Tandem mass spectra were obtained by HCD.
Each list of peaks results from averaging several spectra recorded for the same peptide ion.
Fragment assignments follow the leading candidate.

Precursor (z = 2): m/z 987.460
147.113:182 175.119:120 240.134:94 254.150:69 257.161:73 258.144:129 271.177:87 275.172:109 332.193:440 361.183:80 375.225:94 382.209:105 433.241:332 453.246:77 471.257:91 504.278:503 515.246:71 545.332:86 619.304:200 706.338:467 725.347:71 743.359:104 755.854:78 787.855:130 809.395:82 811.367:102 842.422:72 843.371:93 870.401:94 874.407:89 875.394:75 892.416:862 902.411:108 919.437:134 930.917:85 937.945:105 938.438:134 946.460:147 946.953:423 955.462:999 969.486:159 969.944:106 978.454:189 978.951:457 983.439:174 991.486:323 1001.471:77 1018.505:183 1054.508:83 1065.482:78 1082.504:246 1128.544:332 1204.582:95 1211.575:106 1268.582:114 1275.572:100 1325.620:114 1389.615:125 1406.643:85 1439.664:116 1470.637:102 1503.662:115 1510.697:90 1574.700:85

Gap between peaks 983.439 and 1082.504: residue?
The residue matching the gap of 99.065 is valine (V), residue mass 99.068.

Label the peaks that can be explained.
147.113 y1
254.150 b3-H2O
257.161 y2-H2O
258.144 y2-NH3
275.172 y2
332.193 y3
382.209 b4-H2O
433.241 y4
453.246 b5-H2O
471.257 b5
504.278 y5
619.304 y6
706.338 y7
755.854 y14-CH4SO^2
787.855 y14^2
843.371 y15-NH3^2
870.401 y16-CH4SO^2
874.407 y8-H2O
875.394 y8-NH3
892.416 y8
902.411 y16^2
919.437 b9-CH4SO
930.917 y17^2
955.462 p-CH4SO^2
978.454 p-H2O^2
978.951 p-NH3^2
983.439 b9
991.486 y9
1018.505 b10-CH4SO
1054.508 a10
1065.482 b10-NH3
1082.504 b10
1128.544 y10
1204.582 b11-CH4SO
1211.575 y11-CH4SO
1268.582 b11
1275.572 y11
1325.620 y12-CH4SO
1389.615 y12
1406.643 b13-CH4SO
1439.664 y13-CH4SO
1470.637 b13
1503.662 y13
1510.697 y14-CH4SO
1574.700 y14

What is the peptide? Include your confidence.
LGTQANNM(ox)HVWSDATGQK
Estimated probability: 0.99
Could also be: nothing close

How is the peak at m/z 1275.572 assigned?
It is y11 at m/z 1275.572: the last 11 residues (MHVWSDATGQK), charge 1+.